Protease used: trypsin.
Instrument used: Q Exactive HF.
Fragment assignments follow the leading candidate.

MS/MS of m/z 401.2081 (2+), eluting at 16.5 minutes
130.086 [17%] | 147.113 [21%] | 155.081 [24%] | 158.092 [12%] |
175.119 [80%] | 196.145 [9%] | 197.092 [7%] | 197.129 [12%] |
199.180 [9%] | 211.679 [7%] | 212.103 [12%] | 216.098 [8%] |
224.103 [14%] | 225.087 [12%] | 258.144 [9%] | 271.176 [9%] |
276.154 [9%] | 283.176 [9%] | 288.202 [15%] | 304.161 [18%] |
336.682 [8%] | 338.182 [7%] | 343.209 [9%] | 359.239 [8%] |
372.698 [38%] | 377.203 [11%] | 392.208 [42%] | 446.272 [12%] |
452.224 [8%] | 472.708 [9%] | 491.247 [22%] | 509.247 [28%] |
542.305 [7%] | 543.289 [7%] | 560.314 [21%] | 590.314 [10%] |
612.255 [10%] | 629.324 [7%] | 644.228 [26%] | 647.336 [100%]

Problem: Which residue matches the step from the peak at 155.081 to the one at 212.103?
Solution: Here the gap is 57.022, a match for glycine (G) with its residue mass of 57.021.

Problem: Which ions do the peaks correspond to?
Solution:
147.113,y1
276.154,y2
377.203,y3
491.247,y4
590.314,y5
647.336,y6
372.698,y7^2
155.081,b2
212.103,b3
130.086,y1-NH3
258.144,y2-H2O
629.324,y6-H2O
216.098,NT internal

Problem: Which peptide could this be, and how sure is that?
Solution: GPGVNTEK
P(correct): 99%
Could also be: none in contention

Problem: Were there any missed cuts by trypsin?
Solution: Count: 0.

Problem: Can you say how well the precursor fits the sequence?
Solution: The calculated m/z is 401.2087, so the error is -1.5 ppm.

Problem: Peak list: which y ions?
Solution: y1, y2, y3, y4, y5, y6 and y7.